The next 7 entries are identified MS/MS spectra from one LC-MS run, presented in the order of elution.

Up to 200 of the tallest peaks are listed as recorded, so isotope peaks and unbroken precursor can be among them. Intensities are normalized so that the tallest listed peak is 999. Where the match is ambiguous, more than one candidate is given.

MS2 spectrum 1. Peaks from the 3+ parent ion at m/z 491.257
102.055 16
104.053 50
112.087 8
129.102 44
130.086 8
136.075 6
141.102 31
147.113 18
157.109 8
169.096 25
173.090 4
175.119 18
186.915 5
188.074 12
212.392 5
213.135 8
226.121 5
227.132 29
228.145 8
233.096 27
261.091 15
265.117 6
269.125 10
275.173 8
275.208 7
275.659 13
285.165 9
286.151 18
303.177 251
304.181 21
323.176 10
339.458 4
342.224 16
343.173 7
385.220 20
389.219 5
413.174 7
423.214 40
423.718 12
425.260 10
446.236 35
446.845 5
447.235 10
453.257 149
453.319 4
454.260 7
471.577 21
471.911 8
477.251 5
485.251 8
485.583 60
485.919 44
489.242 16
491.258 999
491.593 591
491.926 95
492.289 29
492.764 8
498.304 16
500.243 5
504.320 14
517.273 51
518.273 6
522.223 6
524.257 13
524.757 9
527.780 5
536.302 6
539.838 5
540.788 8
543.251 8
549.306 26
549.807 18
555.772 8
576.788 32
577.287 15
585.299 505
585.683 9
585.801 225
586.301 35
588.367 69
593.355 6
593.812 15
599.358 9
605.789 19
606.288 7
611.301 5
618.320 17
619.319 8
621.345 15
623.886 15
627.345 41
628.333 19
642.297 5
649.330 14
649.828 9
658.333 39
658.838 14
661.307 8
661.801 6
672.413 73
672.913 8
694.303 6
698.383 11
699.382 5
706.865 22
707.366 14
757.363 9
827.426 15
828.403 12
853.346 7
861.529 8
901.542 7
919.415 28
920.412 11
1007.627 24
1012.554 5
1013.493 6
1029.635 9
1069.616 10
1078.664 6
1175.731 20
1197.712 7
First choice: REVIEAERADQR, 0.99
Species: Akkermansia muciniphila; Observed mass: 1470.749 Da; Order not shown by the fragments: none
Peak identities: 102.055 = Imm-E, 112.087 = Imm-R-NH3, 157.109 = y1-H2O, 175.119 = y1, 228.145 = RA internal, 269.125 = b2-NH3, 285.165 = y2-H2O, 286.151 = b2, 303.177 = y2, 304.181 = y2 isotope, 323.176 = y5++, 343.173 = RAD internal, 385.220 = b3, 423.214 = y7++, 423.718 = y7++ isotope, 485.251 = precursor-H2O+++, 485.583 = precursor-NH3+++, 485.919 = precursor-NH3+++ isotope, 489.242 = y4, 491.258 = precursor+++, 491.593 = precursor+++ isotope, 491.926 = precursor+++ 2nd isotope, 498.304 = b4, 527.780 = b9++, 576.788 = b10-NH3++, 577.287 = b10-NH3++ isotope, 585.299 = b10++, 585.801 = b10++ isotope, 586.301 = b10++ 2nd isotope, 593.812 = y10++, 627.345 = b5, 649.330 = b11++, 649.828 = b11++ isotope, 658.333 = y11++, 658.838 = y11++ isotope, 698.383 = b6, 699.382 = b6 isotope, 757.363 = y6-NH3, 827.426 = b7, 828.403 = y7-NH3
Looks chimeric with: MEYKDDATAGNGAK, 3+, precursor 490.89. Ions: 147.113 = y1, 261.091 = b2, 275.173 = y3, 446.236 = y5, 517.273 = y6, 618.320 = y7, 919.415 = y10

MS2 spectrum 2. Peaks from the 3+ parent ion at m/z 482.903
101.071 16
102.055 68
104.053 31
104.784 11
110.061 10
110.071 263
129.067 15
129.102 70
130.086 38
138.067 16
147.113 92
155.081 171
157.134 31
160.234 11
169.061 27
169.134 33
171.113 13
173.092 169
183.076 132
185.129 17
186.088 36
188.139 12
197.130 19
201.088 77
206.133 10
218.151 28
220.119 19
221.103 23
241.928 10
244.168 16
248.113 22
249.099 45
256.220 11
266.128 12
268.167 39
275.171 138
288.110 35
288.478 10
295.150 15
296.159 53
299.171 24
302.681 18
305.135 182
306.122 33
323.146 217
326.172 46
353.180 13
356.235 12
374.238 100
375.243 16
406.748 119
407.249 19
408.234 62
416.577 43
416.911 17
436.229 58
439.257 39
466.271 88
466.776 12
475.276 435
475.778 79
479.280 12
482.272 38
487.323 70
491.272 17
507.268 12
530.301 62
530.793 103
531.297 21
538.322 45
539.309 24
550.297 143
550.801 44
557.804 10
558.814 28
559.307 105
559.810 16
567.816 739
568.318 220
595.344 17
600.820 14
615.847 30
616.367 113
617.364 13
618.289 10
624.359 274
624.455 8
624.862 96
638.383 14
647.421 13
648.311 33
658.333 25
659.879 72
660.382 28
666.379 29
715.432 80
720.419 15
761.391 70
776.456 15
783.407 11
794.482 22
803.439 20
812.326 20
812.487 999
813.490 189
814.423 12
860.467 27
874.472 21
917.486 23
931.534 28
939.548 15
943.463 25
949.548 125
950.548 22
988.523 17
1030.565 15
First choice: MDSSSYGYKLAPK, 0.90
Species: Akkermansia muciniphila; Observed mass: 1445.687 Da; Order not shown by the fragments: G7-A11
Peak identities: 104.053 = Imm-M, 129.102 = y1-H2O, 130.086 = y1-NH3, 147.113 = y1, 206.133 = y4-NH3++, 244.168 = y2, 600.820 = y11++, 658.333 = y12++, 776.456 = y7, 939.548 = y8
Looks chimeric with: EALGQHPVEIVGAK, 3+, precursor 483.27. Ions: 201.088 = b2, 218.151 = y2, 275.171 = y3, 487.323 = y5, 616.367 = y6, 812.487 = y8, 949.548 = y9

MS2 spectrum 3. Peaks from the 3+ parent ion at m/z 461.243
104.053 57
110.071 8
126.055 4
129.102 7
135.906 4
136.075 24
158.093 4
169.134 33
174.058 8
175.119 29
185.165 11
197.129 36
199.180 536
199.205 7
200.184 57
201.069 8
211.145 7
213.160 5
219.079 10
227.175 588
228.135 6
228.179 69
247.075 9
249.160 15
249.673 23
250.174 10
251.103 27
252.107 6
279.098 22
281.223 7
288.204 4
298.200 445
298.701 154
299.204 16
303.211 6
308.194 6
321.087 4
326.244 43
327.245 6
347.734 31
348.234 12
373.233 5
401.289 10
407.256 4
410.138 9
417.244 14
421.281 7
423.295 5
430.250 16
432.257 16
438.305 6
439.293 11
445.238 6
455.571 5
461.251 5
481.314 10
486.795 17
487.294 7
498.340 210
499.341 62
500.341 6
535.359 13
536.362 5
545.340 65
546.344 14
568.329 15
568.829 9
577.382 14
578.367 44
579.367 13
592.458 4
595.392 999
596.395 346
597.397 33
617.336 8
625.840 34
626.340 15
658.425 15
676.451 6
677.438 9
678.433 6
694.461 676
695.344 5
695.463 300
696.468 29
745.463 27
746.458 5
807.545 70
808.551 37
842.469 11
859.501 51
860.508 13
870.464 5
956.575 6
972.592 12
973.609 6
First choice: MDYLNSILERK, 0.90
Species: Akkermansia muciniphila; Observed mass: 1380.707 Da; Order not shown by the fragments: R10-K11
Peak identities: 104.053 = Imm-M, 129.102 = y1-H2O, 136.075 = Imm-Y, 219.079 = a2, 247.075 = b2, 303.211 = y2, 373.233 = y6++, 410.138 = b3, 430.250 = y7++, 432.257 = y3, 455.571 = precursor-NH3+++, 486.795 = y8++, 487.294 = y8++ isotope, 545.340 = y4, 546.344 = y4 isotope, 568.329 = y9++, 568.829 = y9++ isotope, 625.840 = y10++, 626.340 = y10++ isotope, 658.425 = y5, 745.463 = y6, 842.469 = y7-NH3, 859.501 = y7, 860.508 = y7 isotope, 972.592 = y8

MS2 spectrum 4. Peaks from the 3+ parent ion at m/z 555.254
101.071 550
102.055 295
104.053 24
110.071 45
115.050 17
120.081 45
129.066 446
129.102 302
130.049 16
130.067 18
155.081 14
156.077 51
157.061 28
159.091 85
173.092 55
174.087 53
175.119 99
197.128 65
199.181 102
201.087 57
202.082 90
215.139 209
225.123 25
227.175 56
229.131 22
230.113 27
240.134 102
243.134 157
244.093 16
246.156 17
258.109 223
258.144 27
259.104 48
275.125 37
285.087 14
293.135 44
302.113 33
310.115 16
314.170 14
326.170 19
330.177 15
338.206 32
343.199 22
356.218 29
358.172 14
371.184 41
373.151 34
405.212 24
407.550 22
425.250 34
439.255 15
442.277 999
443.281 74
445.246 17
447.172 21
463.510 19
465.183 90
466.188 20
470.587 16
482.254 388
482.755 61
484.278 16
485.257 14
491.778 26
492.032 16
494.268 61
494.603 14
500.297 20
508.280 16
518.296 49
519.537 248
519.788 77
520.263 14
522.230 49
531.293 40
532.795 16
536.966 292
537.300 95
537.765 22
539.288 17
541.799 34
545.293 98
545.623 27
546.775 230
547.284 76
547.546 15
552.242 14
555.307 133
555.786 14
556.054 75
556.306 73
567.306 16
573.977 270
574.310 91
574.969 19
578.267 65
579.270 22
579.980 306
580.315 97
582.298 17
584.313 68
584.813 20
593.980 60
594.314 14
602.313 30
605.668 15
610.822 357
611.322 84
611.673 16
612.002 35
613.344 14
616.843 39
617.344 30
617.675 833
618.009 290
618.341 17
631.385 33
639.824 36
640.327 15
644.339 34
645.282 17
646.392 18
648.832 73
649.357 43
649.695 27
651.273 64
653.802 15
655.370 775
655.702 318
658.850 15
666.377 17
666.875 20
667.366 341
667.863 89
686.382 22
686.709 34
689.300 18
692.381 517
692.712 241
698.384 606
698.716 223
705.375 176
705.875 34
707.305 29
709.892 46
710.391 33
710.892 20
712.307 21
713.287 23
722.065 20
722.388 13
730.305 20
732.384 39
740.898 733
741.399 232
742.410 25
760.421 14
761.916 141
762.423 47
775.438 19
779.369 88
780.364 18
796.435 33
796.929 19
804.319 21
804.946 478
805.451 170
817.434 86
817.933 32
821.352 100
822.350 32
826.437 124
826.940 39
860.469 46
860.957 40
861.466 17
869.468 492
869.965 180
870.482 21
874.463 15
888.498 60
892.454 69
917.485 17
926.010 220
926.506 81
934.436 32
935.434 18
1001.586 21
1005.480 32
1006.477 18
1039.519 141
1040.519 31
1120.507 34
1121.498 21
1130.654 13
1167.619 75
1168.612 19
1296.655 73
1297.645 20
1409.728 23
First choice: NSGVWDALNELGDHH, 0.90
Species: Akkermansia muciniphila; Observed mass: 1662.740 Da; Order not shown by the fragments: N1-S2, G12-D13
Peak identities: 102.055 = Imm-E, 110.071 = Imm-H, 156.077 = y1, 159.091 = Imm-W, 174.087 = a2, 202.082 = b2, 259.104 = b3, 275.125 = y2-H2O, 293.135 = y2, 330.177 = a4, 358.172 = b4, 447.172 = y4-H2O, 465.183 = y4, 466.188 = y4 isotope, 552.242 = y10-NH3++, 578.267 = y5, 579.270 = y5 isotope, 645.282 = y11-NH3++, 689.300 = y6-H2O, 707.305 = y6, 712.307 = b7-H2O, 713.287 = b7-NH3, 804.319 = y7-NH3, 821.352 = y7, 822.350 = y7 isotope, 934.436 = y8, 935.434 = y8 isotope, 1005.480 = y9, 1006.477 = y9 isotope, 1120.507 = y10
Looks chimeric with: GAELLEKFLKEYRSDPVAR, 4+, precursor 556.06. Ions: 129.066 = b2, 175.119 = y1, 246.156 = y2, 258.109 = b3, 442.277 = y4, 484.278 = b5, 644.339 = y6

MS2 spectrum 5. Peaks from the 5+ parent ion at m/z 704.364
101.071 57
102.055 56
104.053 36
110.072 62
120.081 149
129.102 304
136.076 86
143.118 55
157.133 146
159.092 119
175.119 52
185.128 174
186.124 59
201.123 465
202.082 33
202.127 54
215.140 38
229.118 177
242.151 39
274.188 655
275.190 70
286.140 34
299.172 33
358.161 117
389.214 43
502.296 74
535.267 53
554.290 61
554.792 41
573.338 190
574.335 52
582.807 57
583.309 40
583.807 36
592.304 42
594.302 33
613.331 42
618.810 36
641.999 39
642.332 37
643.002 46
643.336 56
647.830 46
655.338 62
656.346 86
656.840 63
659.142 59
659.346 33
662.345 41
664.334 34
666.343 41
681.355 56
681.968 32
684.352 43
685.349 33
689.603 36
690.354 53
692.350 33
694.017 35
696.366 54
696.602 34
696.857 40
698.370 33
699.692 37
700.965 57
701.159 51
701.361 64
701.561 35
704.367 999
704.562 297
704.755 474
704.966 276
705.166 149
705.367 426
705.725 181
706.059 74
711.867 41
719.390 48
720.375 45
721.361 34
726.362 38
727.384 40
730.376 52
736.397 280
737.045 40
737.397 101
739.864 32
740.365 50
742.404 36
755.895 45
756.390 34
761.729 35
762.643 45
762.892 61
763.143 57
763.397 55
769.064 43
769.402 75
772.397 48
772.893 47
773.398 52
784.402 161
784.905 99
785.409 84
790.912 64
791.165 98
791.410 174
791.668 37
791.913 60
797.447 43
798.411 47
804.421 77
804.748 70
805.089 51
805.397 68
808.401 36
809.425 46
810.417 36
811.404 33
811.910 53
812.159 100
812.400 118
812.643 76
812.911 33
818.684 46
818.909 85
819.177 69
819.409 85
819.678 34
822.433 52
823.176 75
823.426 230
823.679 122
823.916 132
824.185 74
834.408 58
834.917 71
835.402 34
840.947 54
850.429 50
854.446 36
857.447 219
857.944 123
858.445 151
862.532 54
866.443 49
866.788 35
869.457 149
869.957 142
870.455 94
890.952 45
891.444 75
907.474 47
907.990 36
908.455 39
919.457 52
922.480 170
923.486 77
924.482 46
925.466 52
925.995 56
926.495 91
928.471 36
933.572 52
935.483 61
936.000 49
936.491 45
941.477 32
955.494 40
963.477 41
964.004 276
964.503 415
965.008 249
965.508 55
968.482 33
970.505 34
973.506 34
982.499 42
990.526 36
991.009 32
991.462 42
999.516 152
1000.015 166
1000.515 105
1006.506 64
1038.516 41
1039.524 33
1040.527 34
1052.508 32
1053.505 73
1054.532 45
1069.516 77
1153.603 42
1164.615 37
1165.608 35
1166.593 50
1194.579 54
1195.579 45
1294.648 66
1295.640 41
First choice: DLELEKELHEEACKLGLGAQFGGKWYALDVR, 0.99
Species: Akkermansia muciniphila; Observed mass: 3516.784 Da; Order not shown by the fragments: L4-E5, K6-L8, E11-K14, G22-K24
Peak identities: 101.071 = Imm-Q, 102.055 = Imm-E, 110.072 = Imm-H, 120.081 = Imm-F, 136.076 = Imm-Y, 159.092 = Imm-W, 175.119 = y1, 201.123 = a2, 202.127 = a2 isotope, 229.118 = b2, 242.151 = LGA internal, 274.188 = y2, 275.190 = y2 isotope, 299.172 = GLGA internal, 358.161 = b3, 389.214 = y3, 502.296 = y4, 535.267 = GKWY internal, 554.290 = b9++, 554.792 = b9++ isotope, 573.338 = y5, 582.807 = y10++, 583.309 = y10++ isotope, 583.807 = y10++ 2nd isotope, 594.302 = b15+++, 618.810 = b10++, 647.830 = y11-NH3++, 656.346 = y11++, 681.355 = y30^5, 700.965 = precursor-NH3^5, 704.367 = precursor^5, 704.562 = precursor^5 isotope, 711.867 = y12-NH3++, 720.375 = y12++, 736.397 = y6, 737.397 = y6 isotope, 755.895 = y13++, 756.390 = y13++ isotope, 784.402 = y14++, 784.905 = y14++ isotope, 785.409 = y14++ 2nd isotope, 804.421 = y22+++, 804.748 = y22+++ isotope, 805.089 = y22+++ 2nd isotope, 834.408 = b14++, 834.917 = b14++ isotope, 840.947 = y15++, 869.457 = y16++, 869.957 = y16++ isotope, 870.455 = y16++ 2nd isotope, 890.952 = b15++, 919.457 = b16++, 922.480 = y7, 923.486 = y7 isotope, 924.482 = y7 2nd isotope, 925.995 = y17++, 926.495 = y17++ isotope, 970.505 = b8, 973.506 = y26+++, 982.499 = b26+++, 1164.615 = y10, 1165.608 = y10 isotope, 1294.648 = y11-NH3

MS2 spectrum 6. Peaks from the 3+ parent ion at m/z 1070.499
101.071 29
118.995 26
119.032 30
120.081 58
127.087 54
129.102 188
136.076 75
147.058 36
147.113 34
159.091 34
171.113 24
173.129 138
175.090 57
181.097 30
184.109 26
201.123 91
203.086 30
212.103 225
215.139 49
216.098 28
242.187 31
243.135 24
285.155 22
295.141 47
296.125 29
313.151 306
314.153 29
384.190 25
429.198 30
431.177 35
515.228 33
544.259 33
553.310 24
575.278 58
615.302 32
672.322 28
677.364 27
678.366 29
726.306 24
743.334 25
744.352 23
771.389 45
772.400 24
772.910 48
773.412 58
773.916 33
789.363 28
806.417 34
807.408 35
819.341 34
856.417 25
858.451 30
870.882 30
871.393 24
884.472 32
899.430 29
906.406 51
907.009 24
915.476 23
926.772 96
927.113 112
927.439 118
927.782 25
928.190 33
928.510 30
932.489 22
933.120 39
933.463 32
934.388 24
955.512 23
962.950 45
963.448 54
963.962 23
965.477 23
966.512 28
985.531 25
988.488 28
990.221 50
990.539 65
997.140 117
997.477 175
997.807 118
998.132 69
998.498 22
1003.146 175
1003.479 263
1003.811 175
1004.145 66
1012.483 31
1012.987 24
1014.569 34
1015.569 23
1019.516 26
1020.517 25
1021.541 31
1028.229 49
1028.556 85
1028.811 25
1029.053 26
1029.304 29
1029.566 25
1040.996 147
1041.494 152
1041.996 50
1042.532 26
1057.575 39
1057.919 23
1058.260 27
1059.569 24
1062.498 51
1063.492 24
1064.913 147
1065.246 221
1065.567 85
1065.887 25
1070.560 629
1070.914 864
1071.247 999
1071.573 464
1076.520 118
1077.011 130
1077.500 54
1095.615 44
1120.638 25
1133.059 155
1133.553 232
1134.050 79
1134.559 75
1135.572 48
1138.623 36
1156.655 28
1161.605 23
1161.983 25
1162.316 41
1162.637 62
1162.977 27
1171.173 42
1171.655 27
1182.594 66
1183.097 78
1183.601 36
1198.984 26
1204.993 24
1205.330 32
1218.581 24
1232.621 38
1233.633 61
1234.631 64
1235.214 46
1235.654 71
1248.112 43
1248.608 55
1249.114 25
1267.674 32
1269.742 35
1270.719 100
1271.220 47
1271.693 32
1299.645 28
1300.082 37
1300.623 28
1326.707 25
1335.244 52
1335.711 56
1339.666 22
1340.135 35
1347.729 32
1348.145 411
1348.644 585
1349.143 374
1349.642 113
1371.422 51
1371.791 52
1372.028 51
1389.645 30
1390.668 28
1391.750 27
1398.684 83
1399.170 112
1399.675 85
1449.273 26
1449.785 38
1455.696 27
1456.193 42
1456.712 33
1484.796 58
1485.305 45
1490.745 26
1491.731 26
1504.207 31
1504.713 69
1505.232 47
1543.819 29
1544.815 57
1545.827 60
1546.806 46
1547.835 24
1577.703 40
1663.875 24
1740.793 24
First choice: AMPNTPCMVLAGVIAYSTGNGVKDEDEEAAR, 0.99
Species: Akkermansia muciniphila; Observed mass: 3208.475 Da; Order not shown by the fragments: A1-M2, N4-T5, P6-C7, S17-T18, G19-N20, G21-K23, E25-D26, E27-R31
Peak identities: 136.076 = Imm-Y, 175.090 = a2, 203.086 = b2, 295.141 = PNT-H2O internal, 313.151 = PNT internal, 314.153 = PNT internal isotope, 431.177 = PCMV internal, 515.228 = b5, 544.259 = PCMVL internal, 575.278 = y5, 615.302 = PCMVLA internal, 789.363 = y15++, 819.341 = y7, 870.882 = y16++, 906.406 = y17++, 934.388 = y8, 962.950 = y18++, 963.448 = y18++ isotope, 1003.146 = y29+++, 1003.479 = y29+++ isotope, 1003.811 = y29+++ 2nd isotope, 1004.145 = y29+++ 3rd isotope, 1012.483 = y19++, 1012.987 = y19++ isotope, 1040.996 = y20++, 1041.494 = y20++ isotope, 1041.996 = y20++ 2nd isotope, 1076.520 = y21++, 1133.059 = y22++, 1133.553 = y22++ isotope, 1134.050 = y22++ 2nd isotope, 1134.559 = y22++ 3rd isotope, 1182.594 = y23++, 1183.097 = y23++ isotope, 1183.601 = y23++ 2nd isotope, 1218.581 = y11, 1248.112 = y24++, 1248.608 = y24++ isotope, 1249.114 = y24++ 2nd isotope, 1348.145 = y26++, 1348.644 = y26++ isotope, 1349.143 = y26++ 2nd isotope, 1349.642 = y26++ 3rd isotope, 1389.645 = y13, 1398.684 = b14, 1399.675 = b14 isotope, 1455.696 = y28++, 1456.193 = y28++ isotope, 1504.207 = y29++, 1504.713 = y29++ isotope, 1577.703 = y15, 1740.793 = y16

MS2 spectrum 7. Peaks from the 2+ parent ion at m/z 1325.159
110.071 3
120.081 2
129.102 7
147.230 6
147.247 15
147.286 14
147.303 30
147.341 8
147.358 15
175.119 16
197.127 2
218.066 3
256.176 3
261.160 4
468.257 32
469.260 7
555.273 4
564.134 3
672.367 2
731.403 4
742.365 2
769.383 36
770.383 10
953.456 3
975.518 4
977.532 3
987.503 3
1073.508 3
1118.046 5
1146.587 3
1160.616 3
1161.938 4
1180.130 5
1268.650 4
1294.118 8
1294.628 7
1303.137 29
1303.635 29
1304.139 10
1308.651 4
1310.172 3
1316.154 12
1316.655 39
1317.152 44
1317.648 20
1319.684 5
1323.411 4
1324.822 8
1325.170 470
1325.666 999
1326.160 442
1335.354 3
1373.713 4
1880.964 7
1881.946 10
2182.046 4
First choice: RVPDVSDTNFMVQIMGQLGASVER, 0.90
Species: Akkermansia muciniphila; Observed mass: 2648.303 Da; Order not shown by the fragments: R1-V2, P3-D4, V5-D7, T8-Q13, I14-Q17, L18-E23
Peak identities: 120.081 = Imm-F, 175.119 = y1, 197.127 = VP internal, 256.176 = b2, 468.257 = b4, 469.260 = b4 isotope, 731.403 = y7, 769.383 = b7, 770.383 = b7 isotope, 1160.616 = y11, 1316.154 = precursor-H2O++, 1316.655 = precursor-NH3++, 1317.152 = precursor-NH3++ isotope, 1317.648 = precursor-NH3++ 2nd isotope, 1880.964 = y17, 2182.046 = y20

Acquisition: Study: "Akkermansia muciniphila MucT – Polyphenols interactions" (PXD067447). Derived from Akkermansia muciniphila ATCC BAA-835. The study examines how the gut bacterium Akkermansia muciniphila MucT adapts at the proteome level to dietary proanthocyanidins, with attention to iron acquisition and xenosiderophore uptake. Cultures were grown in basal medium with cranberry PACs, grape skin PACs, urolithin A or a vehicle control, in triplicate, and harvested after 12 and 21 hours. Sample conditions: strain: MucT (ATCC BAA-835); material: cells; medium: basal medium; treatment: vehicle control; time: 21 h. Proteins were subjected to digestion with trypsin. Acquisition: HCD on Orbitrap Exploris 480.